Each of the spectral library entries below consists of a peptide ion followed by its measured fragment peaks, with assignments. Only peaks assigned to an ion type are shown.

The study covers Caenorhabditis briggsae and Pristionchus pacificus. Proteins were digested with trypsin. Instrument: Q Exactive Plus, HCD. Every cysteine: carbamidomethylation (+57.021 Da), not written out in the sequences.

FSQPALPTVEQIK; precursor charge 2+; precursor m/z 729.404
101.071 912 immonium Q
120.081 406 immonium F
141.102 43 internal PA-CO
147.113 57 y1
157.134 54 internal AL-CO
169.097 189 internal PA
185.129 80 internal AL
207.113 63 a2
216.098 66 internal SQ
217.097 93 b2-H2O
235.107 76 b2
282.182 148 internal PAL
345.156 327 b3-H2O
363.167 97 b3
407.737 63 y7^2
464.281 35 y8^2
517.298 46 y4
531.255 45 b5
548.325 226 y10^2
555.280 39 internal PTVEQ
603.349 248 y11-H2O^2
626.330 42 b6-H2O
644.340 55 b6
668.361 42 internal PTVEQI
814.467 828 y7
927.552 130 y8
998.590 74 y9
1095.642 999 y10
Confidence: very strong

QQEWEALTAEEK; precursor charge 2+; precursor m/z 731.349
129.103 210 y1-H2O
147.113 265 y1
159.092 228 immonium W
240.097 327 b2-NH3
369.139 184 b3-NH3
476.235 157 y4
577.283 212 y5
690.361 138 y6
722.341 999 precursor-H2O^2
761.405 319 y7
890.450 389 y8
1076.539 210 y9
Confidence: very strong

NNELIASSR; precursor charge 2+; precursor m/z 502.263
86.097 233 immonium L/I
87.056 195 a1
102.055 42 immonium E
175.119 175 y1
201.098 73 a2
212.066 238 b2-NH3
229.093 659 b2
244.093 62 internal NE
262.150 45 y2
341.109 262 b3-NH3
349.182 211 y3
357.179 74 internal NEL
358.136 531 b3
420.220 895 y4
454.193 132 b4-NH3
471.221 105 b4
533.304 999 y5
646.389 728 y6
775.431 492 y7
Confidence: very strong

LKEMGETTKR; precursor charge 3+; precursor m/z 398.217
84.045 206 immonium E-H2O
84.081 412 immonium K-NH3
86.097 999 immonium L/I
102.055 336 immonium E
175.119 264 y1
242.186 76 b2
253.157 111 y4^2
303.214 89 y2
346.191 142 y6^2
360.521 175 y9^3
392.208 81 precursor-H2O^3
404.260 120 y3
411.710 180 y7^2
467.227 729 y8-H2O^2
476.230 347 y8^2
505.308 194 y4
531.770 80 y9-NH3^2
540.280 461 y9^2
691.375 256 y6
822.409 107 y7
Confidence: very strong

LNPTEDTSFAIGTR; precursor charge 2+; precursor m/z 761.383
120.081 30 immonium F
171.113 72 internal IG
175.119 65 y1
181.097 23 internal PT-H2O
199.108 110 internal PT
200.139 43 a2
211.107 67 b2-NH3
228.134 178 b2
310.140 46 internal PTE-H2O
328.151 42 internal PTE
333.188 140 y3
443.177 70 internal PTED
446.276 52 y4
517.310 55 y5
544.224 26 internal PTEDT
638.813 122 y12-H2O^2
647.818 999 y12^2
664.375 34 y6
696.331 26 y13-NH3^2
704.833 37 y13^2
751.409 77 y7
752.865 33 precursor-NH3^2
852.464 104 y8
967.485 147 y9
1096.530 170 y10
1197.576 102 y11
1294.628 271 y12
Confidence: very strong

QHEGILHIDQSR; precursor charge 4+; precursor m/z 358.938
101.071 113 a1
110.072 768 immonium H
175.119 168 y1
201.124 999 internal ID-CO
223.156 115 internal LH-CO
229.118 192 internal ID
249.098 484 b2-NH3
251.151 267 internal LH
262.151 183 y2
369.680 104 y6-NH3^2
373.183 207 y3-NH3
378.140 132 b3-NH3
378.192 299 y6^2
390.209 166 y3
399.699 122 b7-NH3^2
426.222 154 y7-NH3^2
434.179 104 b4-H2O
434.736 159 y7^2
435.162 205 b4-NH3
452.189 151 b4
505.237 291 y4
519.789 107 y9^2
548.247 143 b5-NH3
618.320 350 y5
Confidence: very strong